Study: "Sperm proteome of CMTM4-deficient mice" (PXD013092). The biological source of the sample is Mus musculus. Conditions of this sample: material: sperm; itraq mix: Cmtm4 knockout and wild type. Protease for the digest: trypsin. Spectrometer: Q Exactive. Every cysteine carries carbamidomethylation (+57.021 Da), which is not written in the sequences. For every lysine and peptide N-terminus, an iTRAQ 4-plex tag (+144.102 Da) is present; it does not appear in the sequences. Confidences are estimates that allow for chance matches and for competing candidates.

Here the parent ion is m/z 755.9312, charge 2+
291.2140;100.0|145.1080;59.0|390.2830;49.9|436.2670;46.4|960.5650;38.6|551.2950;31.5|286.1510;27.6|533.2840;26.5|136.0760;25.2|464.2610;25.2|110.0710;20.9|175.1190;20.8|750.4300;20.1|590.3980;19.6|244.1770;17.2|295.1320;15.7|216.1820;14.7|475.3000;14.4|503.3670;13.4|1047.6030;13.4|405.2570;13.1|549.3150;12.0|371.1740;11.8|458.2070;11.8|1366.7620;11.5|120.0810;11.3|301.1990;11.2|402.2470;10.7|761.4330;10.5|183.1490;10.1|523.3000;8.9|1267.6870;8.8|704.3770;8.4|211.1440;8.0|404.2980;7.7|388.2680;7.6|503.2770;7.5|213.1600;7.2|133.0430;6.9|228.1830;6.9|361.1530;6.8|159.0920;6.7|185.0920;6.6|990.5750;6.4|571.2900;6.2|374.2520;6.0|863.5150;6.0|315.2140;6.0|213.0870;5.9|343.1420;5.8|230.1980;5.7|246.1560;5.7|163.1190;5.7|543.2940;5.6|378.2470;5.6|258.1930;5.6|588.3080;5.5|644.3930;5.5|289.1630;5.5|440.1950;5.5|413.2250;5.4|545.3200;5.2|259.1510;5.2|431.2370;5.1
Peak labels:
291.2140  y1
145.1080  cleaved tag
390.2830  y2
436.2670  a3
960.5650  y7
551.2950  b4
533.2840  b4-H2O
136.0760  Imm-Y
464.2610  b3
750.4300  y5
590.3980  y4
244.1770  b1
216.1820  a1
503.3670  y3
1047.6030  y8
371.1740  int PLC
458.2070  int SPLC
301.1990  b2
761.4330  b6
183.1490  int PL-CO
523.3000  a4
1267.6870  y10
211.1440  int PL
213.1600  int LV
133.0430  Imm-C(cam)
361.1530  int LCS
185.0920  int SP
571.2900  int PLCSL
863.5150  y6
343.1420  int LCS-H2O
Potential peptides:
#1 VGYSPLCSLVK	confident
Elemental formula: C63[13C]6H115N15[15N]2O18S
Monoisotopic mass: 1509.8469 Da
Mass error: +0.6 ppm
Share of listed intensity explained: 67%
Cleavages seen: 10 of 10
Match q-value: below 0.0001
Protein match: Stabilizer of axonemal microtubules 5 (Saxo5, G3XA23)
Residues: 233-243
Taxon: Mus musculus
Precursor neutral mass: 1509.848 Da
Stretches of unproven order: none